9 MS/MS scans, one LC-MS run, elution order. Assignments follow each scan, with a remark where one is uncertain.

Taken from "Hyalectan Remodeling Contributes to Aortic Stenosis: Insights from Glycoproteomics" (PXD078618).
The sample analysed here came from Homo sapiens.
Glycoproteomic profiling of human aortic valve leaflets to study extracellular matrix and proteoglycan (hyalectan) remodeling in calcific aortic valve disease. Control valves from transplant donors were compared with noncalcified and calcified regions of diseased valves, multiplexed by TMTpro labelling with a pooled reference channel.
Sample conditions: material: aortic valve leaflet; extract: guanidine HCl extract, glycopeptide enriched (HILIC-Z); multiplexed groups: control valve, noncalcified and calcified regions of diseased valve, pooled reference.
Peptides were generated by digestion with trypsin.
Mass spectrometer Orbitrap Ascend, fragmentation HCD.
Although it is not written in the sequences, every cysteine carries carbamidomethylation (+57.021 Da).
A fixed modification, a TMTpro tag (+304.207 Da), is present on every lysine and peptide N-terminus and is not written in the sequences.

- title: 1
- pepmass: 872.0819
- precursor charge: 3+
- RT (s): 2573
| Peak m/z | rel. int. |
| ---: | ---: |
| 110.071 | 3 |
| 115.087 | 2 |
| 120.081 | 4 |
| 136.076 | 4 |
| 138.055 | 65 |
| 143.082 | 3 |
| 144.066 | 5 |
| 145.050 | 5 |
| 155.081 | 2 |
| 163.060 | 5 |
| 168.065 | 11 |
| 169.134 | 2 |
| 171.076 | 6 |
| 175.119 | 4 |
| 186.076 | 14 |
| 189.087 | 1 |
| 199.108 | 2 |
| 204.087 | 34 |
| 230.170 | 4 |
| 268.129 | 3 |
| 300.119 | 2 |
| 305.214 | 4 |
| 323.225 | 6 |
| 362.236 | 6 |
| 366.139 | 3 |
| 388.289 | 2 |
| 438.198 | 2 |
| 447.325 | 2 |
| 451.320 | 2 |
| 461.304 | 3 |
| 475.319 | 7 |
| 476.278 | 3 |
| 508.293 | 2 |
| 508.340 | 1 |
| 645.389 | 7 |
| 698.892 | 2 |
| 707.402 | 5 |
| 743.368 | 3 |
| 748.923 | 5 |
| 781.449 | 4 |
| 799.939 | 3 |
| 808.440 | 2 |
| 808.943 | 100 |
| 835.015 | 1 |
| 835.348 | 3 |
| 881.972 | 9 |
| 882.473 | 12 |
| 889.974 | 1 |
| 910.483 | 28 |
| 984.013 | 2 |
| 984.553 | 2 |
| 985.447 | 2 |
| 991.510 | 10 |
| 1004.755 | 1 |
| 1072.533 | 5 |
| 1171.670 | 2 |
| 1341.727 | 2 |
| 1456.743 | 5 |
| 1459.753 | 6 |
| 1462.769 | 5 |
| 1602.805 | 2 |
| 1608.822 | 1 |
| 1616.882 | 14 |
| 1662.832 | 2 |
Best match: GSLSYLN[+1200.4280]VTR, 0.90
Formula: C102[13C]7H181N17[15N]2O53; Explained intensity: 71%; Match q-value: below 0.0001; Measured neutral mass: 2613.224 Da; Residues whose order the peaks leave open: S2-T9
Interpreted peaks:
136.076	immonium Y
138.055	oxonium HexNAc fragment
144.066	oxonium HexNAc fragment
168.065	oxonium HexNAc-2H2O
175.119	y1
186.076	oxonium HexNAc-H2O
204.087	oxonium HexNAc
305.214	whole tag
362.236	b1
366.139	oxonium HexHexNAc
707.402	Y0^2
808.943	Y1^2
881.972	Y1+Fuc^2
882.473	Y1+Fuc^2 isotope
910.483	Y2^2
991.510	Y3^2
1072.533	Y4^2
1616.882	Y1

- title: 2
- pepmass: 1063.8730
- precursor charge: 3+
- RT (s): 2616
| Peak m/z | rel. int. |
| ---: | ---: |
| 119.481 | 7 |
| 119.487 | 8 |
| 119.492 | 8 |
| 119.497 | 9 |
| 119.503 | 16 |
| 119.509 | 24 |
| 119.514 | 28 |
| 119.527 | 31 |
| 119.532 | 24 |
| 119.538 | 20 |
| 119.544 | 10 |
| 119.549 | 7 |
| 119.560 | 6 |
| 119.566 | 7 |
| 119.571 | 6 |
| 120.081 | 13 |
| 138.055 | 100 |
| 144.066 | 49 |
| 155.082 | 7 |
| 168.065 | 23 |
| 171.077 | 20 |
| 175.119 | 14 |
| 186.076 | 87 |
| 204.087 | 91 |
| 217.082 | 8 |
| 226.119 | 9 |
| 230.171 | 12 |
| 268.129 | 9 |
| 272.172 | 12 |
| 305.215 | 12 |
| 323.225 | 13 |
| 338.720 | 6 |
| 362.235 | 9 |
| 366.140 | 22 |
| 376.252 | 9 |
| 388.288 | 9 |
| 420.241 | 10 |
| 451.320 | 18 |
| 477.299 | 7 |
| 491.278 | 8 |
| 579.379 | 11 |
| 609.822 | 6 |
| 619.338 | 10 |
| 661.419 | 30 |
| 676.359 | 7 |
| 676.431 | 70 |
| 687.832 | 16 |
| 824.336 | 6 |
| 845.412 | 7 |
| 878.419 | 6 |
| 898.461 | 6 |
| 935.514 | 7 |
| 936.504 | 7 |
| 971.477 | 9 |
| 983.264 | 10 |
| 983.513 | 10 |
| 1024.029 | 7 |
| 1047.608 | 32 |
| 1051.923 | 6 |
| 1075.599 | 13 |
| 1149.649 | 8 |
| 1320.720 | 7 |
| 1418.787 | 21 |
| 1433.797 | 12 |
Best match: ATLAPSETPFVPQK + O-linked sugar of composition HexNAc3Hex3 (+1095.397 Da) (site open), 0.90
Measured neutral mass: 3188.597 Da
Interpreted peaks:
120.081	immonium F
138.055	oxonium HexNAc fragment
144.066	oxonium HexNAc fragment
168.065	oxonium HexNAc-2H2O
186.076	oxonium HexNAc-H2O
204.087	oxonium HexNAc
217.082	int. SE
226.119	int. PQ
305.215	whole tag
338.720	y3^2
366.140	oxonium HexHexNAc
376.252	b1
451.320	y1
477.299	b2
579.379	y2
661.419	b4
676.431	y3
1047.608	Y0^2
1075.599	b8
1418.787	b11
1433.797	y10

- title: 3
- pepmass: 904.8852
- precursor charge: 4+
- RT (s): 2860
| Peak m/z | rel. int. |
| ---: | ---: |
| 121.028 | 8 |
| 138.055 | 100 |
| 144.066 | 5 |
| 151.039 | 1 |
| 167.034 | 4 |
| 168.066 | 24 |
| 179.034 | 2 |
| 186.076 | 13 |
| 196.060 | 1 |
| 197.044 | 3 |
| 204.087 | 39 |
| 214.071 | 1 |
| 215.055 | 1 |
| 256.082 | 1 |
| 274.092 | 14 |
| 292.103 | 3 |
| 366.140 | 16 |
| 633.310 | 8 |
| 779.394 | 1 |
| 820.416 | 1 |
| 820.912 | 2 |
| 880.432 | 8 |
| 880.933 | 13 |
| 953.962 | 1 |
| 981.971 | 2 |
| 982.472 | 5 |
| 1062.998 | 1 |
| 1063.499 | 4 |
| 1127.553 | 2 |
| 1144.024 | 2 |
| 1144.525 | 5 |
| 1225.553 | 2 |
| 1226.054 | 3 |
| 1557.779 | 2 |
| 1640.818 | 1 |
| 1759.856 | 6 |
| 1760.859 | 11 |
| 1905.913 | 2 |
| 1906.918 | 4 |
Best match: none found
Measured neutral mass: 3615.512 Da

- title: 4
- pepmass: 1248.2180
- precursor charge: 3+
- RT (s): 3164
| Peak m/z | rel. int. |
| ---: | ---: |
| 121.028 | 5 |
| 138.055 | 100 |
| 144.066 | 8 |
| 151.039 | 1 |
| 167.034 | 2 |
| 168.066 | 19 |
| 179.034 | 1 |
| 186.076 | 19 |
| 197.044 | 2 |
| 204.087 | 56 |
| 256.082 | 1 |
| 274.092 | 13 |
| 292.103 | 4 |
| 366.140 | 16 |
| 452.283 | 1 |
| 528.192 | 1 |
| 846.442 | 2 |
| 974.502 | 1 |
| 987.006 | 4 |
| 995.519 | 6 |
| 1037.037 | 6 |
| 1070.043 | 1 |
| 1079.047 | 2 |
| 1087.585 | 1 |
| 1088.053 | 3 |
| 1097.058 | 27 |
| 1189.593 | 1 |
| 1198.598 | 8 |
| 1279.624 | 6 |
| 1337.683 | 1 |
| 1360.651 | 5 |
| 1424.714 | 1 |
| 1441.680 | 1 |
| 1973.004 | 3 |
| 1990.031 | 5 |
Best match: FN[+1751.6242]SSYLQGTNQITGR at M+1, 0.90
Formula: C147[13C]7H246N28[15N]2O76; Explained intensity: 90%; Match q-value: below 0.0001; Measured neutral mass: 3741.632 Da (M+1 peak); Residues whose order the peaks leave open: S4-Y5, G8-R15
Interpreted peaks:
138.055	oxonium HexNAc fragment
144.066	oxonium HexNAc fragment
168.066	oxonium HexNAc-2H2O
186.076	oxonium HexNAc-H2O
204.087	oxonium HexNAc
274.092	oxonium NeuAc-H2O
292.103	oxonium NeuAc
366.140	oxonium HexHexNAc
452.283	b1
528.192	oxonium Hex2HexNAc
846.442	y8
974.502	y9
995.519	Y0^2
1087.585	y10
1097.058	Y1^2
1198.598	Y2^2
1279.624	Y3^2
1337.683	y12
1360.651	Y4^2
1424.714	y13
1441.680	Y5^2
1990.031	Y0

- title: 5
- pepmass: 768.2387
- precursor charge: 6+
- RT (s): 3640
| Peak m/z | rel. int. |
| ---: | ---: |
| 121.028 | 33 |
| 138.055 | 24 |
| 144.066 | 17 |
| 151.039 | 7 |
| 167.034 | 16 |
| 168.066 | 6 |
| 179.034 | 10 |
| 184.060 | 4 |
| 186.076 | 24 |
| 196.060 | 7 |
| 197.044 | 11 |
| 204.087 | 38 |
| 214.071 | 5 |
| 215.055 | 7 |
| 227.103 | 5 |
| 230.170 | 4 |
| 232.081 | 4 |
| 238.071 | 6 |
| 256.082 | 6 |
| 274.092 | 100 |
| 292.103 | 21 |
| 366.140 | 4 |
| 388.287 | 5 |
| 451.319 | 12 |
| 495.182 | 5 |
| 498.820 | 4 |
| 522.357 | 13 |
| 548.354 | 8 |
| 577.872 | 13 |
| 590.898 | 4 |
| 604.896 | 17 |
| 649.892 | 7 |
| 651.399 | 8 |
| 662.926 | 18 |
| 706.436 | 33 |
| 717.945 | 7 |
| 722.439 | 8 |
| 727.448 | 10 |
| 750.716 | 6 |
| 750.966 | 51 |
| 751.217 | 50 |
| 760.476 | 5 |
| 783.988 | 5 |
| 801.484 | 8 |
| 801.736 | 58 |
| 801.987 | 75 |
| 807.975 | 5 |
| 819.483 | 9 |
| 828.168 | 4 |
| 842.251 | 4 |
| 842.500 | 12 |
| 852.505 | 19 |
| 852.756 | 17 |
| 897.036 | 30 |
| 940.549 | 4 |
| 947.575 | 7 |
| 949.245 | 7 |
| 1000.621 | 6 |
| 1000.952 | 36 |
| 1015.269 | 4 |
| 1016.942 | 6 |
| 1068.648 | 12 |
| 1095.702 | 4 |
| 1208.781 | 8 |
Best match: KSATVIPEIEGIKAEAK with O-linked sugar of composition HexNAc2Hex2NeuAc3 (+1603.551 Da); the site is not settled, 0.90
Measured neutral mass: 4603.389 Da
Interpreted peaks:
138.055	oxonium HexNAc fragment
144.066	oxonium HexNAc fragment
168.066	oxonium HexNAc-2H2O
186.076	oxonium HexNAc-H2O
204.087	oxonium HexNAc
227.103	int. PE
274.092	oxonium NeuAc-H2O
292.103	oxonium NeuAc
366.140	oxonium HexHexNAc
451.319	y1
498.820	b4^2
522.357	y2
548.354	b5^2
577.872	y5^2
604.896	b6^2
651.399	y3
662.926	y7^2
717.945	b8^2
722.439	y4
727.448	y8^2
750.966	Y0^4
751.217	Y0^4 isotope
760.476	b13^3
783.988	y9^2
801.736	Y1^4
801.987	Y1^4 isotope
897.036	y11^2
1000.952	Y0^3
1068.648	Y1^3
1095.702	b5
1208.781	b6

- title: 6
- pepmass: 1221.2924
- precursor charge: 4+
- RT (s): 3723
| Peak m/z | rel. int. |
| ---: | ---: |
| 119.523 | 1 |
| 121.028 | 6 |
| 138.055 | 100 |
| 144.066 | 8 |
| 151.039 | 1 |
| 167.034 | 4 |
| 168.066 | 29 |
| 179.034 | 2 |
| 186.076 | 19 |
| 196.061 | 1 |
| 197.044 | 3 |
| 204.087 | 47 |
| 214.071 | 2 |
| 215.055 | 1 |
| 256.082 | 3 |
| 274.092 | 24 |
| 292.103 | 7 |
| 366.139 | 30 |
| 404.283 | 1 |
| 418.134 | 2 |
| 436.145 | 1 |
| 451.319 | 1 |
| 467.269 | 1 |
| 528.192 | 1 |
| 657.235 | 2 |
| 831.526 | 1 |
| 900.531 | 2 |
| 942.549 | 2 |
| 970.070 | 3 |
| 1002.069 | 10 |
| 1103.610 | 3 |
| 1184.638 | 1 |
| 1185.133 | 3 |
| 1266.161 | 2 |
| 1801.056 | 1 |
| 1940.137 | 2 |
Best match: VINSLSM[+15.9949]GINK plus an N-glycan near 3082 Da; its composition is open, 0.90
Measured neutral mass: 4881.140 Da
Interpreted peaks:
138.055	oxonium HexNAc fragment
144.066	oxonium HexNAc fragment
168.066	oxonium HexNAc-2H2O
186.076	oxonium HexNAc-H2O
204.087	oxonium HexNAc
274.092	oxonium NeuAc-H2O
292.103	oxonium NeuAc
366.139	oxonium HexHexNAc
404.283	b1
451.319	y1
528.192	oxonium Hex2HexNAc
657.235	oxonium HexHexNAcNeuAc
831.526	b5
900.531	b6-18
1002.069	Y1^2
1103.610	Y2^2
1184.638	Y3^2
1185.133	Y3^2 isotope

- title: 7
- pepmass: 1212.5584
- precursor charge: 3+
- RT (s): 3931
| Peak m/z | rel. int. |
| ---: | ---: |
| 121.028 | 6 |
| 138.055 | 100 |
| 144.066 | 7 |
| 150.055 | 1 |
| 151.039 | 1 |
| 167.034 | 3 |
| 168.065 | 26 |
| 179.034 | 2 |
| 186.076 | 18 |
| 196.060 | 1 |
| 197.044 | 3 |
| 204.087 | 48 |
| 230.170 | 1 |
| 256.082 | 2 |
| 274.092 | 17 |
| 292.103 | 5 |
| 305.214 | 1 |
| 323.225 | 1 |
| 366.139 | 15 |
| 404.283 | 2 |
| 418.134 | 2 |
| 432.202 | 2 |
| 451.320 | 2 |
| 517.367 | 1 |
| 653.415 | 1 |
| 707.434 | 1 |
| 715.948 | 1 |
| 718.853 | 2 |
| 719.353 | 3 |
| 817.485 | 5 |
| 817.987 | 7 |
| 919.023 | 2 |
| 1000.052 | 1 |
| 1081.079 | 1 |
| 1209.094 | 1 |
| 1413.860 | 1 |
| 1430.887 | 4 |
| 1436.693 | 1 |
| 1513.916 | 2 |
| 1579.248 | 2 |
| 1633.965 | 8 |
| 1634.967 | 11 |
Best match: VLN[+2204.7724]FTTK, 0.90
Formula: C138[13C]14H249N17[15N]4O78; Explained intensity: 88%; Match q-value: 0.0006; Measured neutral mass: 3634.653 Da; Residues whose order the peaks leave open: N3-F4
Interpreted peaks:
138.055	oxonium HexNAc fragment
144.066	oxonium HexNAc fragment
168.065	oxonium HexNAc-2H2O
186.076	oxonium HexNAc-H2O
204.087	oxonium HexNAc
274.092	oxonium NeuAc-H2O
292.103	oxonium NeuAc
305.214	whole tag
366.139	oxonium HexHexNAc
404.283	b1
451.320	y1
517.367	b2
653.415	y3
715.948	Y0^2
817.485	Y1^2
817.987	Y1^2 isotope
919.023	Y2^2
1000.052	Y3^2
1081.079	Y4^2
1430.887	Y0
1633.965	Y1
1634.967	Y1 isotope

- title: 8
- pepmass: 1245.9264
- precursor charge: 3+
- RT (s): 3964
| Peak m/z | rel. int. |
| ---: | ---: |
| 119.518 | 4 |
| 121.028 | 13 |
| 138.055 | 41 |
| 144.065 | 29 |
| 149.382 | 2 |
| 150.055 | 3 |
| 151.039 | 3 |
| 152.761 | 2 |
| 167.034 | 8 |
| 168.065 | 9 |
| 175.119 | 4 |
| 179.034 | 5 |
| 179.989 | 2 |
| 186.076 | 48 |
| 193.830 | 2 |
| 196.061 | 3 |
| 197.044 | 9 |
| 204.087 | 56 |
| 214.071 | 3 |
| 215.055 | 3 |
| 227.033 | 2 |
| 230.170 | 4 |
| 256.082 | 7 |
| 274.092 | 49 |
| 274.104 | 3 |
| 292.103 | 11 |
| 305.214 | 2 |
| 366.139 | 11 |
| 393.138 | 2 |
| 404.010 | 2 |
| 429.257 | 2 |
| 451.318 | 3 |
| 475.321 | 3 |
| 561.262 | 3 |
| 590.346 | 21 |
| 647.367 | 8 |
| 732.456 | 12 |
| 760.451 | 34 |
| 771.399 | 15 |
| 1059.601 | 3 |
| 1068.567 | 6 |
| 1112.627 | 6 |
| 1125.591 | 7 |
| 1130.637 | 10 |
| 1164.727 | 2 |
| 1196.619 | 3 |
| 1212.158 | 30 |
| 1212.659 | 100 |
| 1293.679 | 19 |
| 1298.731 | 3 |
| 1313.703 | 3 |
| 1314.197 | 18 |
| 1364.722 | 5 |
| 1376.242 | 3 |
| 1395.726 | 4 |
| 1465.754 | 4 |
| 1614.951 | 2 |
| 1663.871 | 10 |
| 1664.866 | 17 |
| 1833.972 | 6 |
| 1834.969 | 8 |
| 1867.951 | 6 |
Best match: GLDGLPTTAPAGPSLPIQEER + O-linked sugar of composition HexNAc2Hex2NeuAc2 (+1312.455 Da) (site open), 0.90
Measured neutral mass: 3734.757 Da
Interpreted peaks:
138.055	oxonium HexNAc fragment
144.065	oxonium HexNAc fragment
168.065	oxonium HexNAc-2H2O
175.119	y1
186.076	oxonium HexNAc-H2O
204.087	oxonium HexNAc
274.092	oxonium NeuAc-H2O
292.103	oxonium NeuAc
305.214	whole tag
366.139	oxonium HexHexNAc
475.321	b2
561.262	y4
590.346	b3
647.367	b4
732.456	a5
760.451	b5
771.399	y6
1059.601	b8
1068.567	y9
1112.627	b9-18
1125.591	y10
1130.637	b9
1196.619	y11
1212.158	Y0^2
1293.679	y12
1298.731	b11
1313.703	Y1^2
1364.722	y13
1465.754	y14
1663.871	y16
1664.866	y16 isotope
1833.972	y18
1834.969	y18 isotope

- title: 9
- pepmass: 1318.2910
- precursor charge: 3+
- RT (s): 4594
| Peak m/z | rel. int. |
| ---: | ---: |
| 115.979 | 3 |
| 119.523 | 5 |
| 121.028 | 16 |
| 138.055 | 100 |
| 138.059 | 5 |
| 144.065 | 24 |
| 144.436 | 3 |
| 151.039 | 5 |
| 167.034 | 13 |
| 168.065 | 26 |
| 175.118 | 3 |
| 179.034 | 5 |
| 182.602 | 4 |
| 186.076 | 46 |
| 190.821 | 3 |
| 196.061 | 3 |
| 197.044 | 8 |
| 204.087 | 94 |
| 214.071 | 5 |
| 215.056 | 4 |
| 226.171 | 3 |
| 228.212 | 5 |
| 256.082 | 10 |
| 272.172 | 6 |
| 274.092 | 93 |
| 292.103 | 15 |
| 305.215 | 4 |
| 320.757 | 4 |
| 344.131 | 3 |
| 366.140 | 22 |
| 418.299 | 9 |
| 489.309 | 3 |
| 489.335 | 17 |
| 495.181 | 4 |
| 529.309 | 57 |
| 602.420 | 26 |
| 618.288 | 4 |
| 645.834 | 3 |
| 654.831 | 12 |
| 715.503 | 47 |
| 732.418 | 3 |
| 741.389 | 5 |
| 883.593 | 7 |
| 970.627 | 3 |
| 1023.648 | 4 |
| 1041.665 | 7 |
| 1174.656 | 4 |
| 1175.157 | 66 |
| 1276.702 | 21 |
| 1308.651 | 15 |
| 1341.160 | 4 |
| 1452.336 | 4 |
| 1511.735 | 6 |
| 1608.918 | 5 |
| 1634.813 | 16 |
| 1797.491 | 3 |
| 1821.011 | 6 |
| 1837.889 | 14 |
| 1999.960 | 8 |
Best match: LAILPASAPPATSNPDPAVSR and O-linked sugar of composition HexNAc2Hex2NeuAc3 (+1603.551 Da), position not fixed by the fragments, 0.90
Measured neutral mass: 3951.851 Da
Interpreted peaks:
138.055	oxonium HexNAc fragment
144.065	oxonium HexNAc fragment
168.065	oxonium HexNAc-2H2O
175.118	y1
186.076	oxonium HexNAc-H2O
204.087	oxonium HexNAc
274.092	oxonium NeuAc-H2O
292.103	oxonium NeuAc
305.215	whole tag
366.140	oxonium HexHexNAc
418.299	b1
489.335	b2
529.309	y5
602.420	b3
654.831	y13^2
715.503	b4
741.389	y7
883.593	b6
970.627	b7
1023.648	b8-18
1041.665	b8
1175.157	Y0^2
1276.702	Y1^2
1308.651	y13
1608.918	b14
1634.813	y17
1821.011	b16